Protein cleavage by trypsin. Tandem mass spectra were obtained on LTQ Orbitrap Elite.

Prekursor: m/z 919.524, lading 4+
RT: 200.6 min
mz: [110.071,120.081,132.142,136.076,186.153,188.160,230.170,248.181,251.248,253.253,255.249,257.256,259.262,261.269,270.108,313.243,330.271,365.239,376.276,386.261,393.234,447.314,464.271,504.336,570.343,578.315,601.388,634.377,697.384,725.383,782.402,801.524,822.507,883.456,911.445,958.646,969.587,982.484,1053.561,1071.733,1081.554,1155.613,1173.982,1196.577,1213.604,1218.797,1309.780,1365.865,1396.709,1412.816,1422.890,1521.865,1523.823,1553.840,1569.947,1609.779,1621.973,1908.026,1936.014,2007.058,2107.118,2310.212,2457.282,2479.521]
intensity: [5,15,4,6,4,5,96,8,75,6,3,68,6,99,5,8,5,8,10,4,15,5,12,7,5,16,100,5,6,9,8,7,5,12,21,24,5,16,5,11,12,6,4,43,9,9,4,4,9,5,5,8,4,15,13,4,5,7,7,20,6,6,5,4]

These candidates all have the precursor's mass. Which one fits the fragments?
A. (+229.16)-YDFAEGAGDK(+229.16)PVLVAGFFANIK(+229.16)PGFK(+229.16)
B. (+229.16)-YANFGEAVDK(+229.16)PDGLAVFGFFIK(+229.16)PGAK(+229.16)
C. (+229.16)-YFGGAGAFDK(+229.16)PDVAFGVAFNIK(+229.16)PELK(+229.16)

Option B. Compare the matched b and y ions: 2 for A, 28 for B and 4 for C.

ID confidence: near certain, 99%
Ions assigned: 120.081 -> F immonium; 136.076 -> Y immonium; 230.170 -> cleaved tag; 270.108 -> int PDG; 365.239 -> a1; 376.276 -> y1; 393.234 -> b1; 447.314 -> y2; 464.271 -> b2; 504.336 -> y3; 570.343 -> int DK(+229.16)P; 578.315 -> b3; 601.388 -> y4; 697.384 -> a4; 725.383 -> b4; 782.402 -> b5; 883.456 -> b12++; 911.445 -> b6; 958.646 -> y5; 982.484 -> b7; 1053.561 -> b16++; 1071.733 -> y6; 1081.554 -> b8; 1155.613 -> b18++; 1196.577 -> b9; 1218.797 -> y7; 1365.865 -> y8; 1422.890 -> y9; 1553.840 -> b10; 1569.947 -> y10; 1908.026 -> a14; 1936.014 -> b14; 2007.058 -> b15; 2310.212 -> b18; 2457.282 -> b19; 2479.521 -> y17